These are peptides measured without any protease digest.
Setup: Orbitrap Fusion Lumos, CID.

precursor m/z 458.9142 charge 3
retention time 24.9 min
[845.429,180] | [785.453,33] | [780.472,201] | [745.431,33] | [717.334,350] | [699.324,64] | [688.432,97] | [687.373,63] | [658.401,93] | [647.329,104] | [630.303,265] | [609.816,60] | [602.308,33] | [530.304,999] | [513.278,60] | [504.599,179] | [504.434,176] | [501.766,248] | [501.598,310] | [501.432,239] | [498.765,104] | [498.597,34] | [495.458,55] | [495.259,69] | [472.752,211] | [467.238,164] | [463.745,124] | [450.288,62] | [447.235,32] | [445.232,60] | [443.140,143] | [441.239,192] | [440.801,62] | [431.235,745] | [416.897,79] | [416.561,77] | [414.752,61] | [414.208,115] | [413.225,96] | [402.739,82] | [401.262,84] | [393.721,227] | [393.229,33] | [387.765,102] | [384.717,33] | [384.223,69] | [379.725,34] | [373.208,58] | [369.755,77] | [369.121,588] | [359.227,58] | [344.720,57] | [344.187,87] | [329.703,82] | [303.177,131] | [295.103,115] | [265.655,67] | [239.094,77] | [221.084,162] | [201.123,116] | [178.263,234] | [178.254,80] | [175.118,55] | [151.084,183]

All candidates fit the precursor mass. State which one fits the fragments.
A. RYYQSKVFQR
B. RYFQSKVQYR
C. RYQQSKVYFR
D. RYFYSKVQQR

Best fit: D
The b and y ion matches total 3 for A, 3 for B, 2 for C and 14 for D.

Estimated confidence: 99%
Annotation: 175.12 (y1) | 303.18 (y2) | 431.24 (y3) | 530.30 (y4) | 265.66 (y4 2+) | 658.40 (y5) | 329.70 (y5 2+) | 745.43 (y6) | 609.82 (y9 2+) | 467.24 (b3) | 630.30 (b4) | 717.33 (b5) | 845.43 (b6) | 472.75 (b7 2+) | 413.23 (y3-H2O) | 414.21 (y3-NH3) | 513.28 (y4-NH3) | 699.32 (b5-H2O) | 463.75 (b7-H2O 2+) | 602.31 (a4)